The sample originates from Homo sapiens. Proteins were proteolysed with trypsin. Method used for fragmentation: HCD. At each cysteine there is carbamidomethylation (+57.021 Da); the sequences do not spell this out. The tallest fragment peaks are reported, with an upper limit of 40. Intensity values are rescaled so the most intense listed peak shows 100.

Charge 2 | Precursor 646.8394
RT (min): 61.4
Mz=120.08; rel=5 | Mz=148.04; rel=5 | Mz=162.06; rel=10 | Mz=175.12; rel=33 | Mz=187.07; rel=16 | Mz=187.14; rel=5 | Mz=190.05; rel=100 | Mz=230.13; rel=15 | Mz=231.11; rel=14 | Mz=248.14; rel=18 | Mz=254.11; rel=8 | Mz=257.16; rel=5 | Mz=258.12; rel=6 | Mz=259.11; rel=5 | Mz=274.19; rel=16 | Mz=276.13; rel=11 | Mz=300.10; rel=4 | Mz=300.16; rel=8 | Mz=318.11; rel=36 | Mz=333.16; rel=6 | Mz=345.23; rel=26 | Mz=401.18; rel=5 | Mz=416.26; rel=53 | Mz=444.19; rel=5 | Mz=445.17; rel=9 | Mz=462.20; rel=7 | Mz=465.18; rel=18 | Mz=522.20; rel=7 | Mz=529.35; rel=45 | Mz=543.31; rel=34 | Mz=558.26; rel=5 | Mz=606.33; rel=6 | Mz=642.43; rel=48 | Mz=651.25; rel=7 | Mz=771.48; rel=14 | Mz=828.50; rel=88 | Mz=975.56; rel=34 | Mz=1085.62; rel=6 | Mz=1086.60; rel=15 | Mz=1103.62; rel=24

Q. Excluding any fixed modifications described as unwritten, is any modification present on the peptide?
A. Yes. Reportable: acetylation on the N-terminus and oxidation on M1.

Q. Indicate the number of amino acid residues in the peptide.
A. Number of residues: 11.

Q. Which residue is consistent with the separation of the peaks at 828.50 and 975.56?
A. The gap amounts to 147.06; the matching residue is phenylalanine (F) at residue mass 147.07.

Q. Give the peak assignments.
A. {"120.08": "Imm-F", "162.06": "a1", "175.12": "y1", "187.07": "internal-GE", "190.05": "b1", "248.14": "internal-QF-CO", "254.11": "b2-CH4SO", "257.16": "y2-NH3", "274.19": "y2", "276.13": "internal-QF", "300.10": "b2-H2O", "300.16": "internal-GEL", "318.11": "b2", "333.16": "internal-QFG", "345.23": "y3", "401.18": "b3-CH4SO", "416.26": "y4", "462.20": "internal-QFGE", "465.18": "b3", "522.20": "b4", "529.35": "y5", "543.31": "y10-H2O^2", "642.43": "y6", "651.25": "b5", "771.48": "y7", "828.50": "y8", "975.56": "y9", "1085.62": "y10-H2O", "1086.60": "y10-NH3", "1103.62": "y10"}

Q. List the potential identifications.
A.
#1 [Acetyl]-M[Oxidation]QFGELLAAVR, near certain, 99%

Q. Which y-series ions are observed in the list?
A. y1, y2, y3, y4, y5, y6, y7, y8, y9 and y10.

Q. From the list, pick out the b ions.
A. b1, b2, b3, b4 and b5.

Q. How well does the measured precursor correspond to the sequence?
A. With a calculated m/z of 646.8370, the error comes to +3.7 ppm.

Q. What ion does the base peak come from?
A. That peak, m/z 190.05, is b1: the first residue (M), charge 1+.